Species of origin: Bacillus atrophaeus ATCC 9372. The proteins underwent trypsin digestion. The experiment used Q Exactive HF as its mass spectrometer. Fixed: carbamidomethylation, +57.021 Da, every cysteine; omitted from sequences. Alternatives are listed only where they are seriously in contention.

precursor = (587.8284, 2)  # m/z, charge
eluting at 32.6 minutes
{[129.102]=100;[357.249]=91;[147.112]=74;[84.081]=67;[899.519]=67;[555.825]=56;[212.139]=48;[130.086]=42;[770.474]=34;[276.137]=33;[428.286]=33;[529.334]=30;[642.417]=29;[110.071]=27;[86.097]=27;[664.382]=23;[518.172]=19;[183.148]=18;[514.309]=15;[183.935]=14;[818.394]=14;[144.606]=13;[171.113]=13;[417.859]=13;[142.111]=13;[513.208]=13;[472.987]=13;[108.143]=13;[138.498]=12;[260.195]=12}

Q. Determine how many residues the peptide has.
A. Length: 10 residues.

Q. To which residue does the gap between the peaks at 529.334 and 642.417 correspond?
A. The distance between the peaks is 113.083, which fits the residue mass of leucine or isoleucine (L/I), 113.084.

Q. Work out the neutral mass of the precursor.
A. From (m/z − 1.00728) × 2 we get 1173.642 Da.

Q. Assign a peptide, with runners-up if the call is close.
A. M[Oxidation]KEQITAPIK (99%)

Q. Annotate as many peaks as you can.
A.
m/z 147.11: y1+
m/z 260.20: y2+
m/z 357.25: y3+
m/z 428.29: y4+
m/z 529.33: y5+
m/z 642.42: y6+
m/z 770.47: y7+
m/z 899.52: y8+
m/z 514.31: y9++
m/z 276.14: b2+
m/z 129.10: y1-H2O+
m/z 130.09: y1-NH3+
m/z 212.14: b2-CH4SO+
m/z 555.83: parent-CH4SO++
m/z 84.08: Imm-K-NH3
m/z 86.10: Imm-L/I

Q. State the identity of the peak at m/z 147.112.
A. The peak at m/z 147.112 is the ion y1+, which here means the last residue (K), charge 1+.